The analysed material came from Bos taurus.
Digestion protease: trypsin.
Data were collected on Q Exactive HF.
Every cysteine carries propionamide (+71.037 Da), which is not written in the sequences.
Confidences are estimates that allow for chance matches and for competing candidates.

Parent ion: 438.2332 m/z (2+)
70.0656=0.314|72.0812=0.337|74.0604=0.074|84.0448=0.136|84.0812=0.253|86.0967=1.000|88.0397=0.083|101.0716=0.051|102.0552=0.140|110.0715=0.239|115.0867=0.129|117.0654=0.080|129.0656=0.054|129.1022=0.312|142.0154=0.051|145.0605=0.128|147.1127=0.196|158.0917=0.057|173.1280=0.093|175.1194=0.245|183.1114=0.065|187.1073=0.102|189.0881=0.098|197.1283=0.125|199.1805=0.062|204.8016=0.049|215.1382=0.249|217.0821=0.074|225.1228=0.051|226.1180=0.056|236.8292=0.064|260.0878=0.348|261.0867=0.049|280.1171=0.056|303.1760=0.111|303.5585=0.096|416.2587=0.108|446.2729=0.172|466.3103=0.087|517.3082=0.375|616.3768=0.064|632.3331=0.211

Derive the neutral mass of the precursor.
Evaluating 2 × (m/z − 1.00728) gives 874.452 Da.

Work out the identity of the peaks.
y_1+ = 175.1194; y_4+ = 446.2729; y_5+ = 517.3082; y_6+ = 616.3768; b_2+ = 145.0605; b_3+ = 260.0878; y_1-NH3+ = 158.0917; a_2+ = 117.0654; imm V = 72.0812; imm T = 74.0604; imm L/I = 86.0967; imm D = 88.0397

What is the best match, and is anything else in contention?
- SGDVATGLR (0.99)

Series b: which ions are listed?
b2 and b3.

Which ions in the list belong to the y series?
y1, y4, y5 and y6.

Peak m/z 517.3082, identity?
The ion y_5+ accounts for m/z 517.3082: the last 5 residues (ATGLR), charge 1+.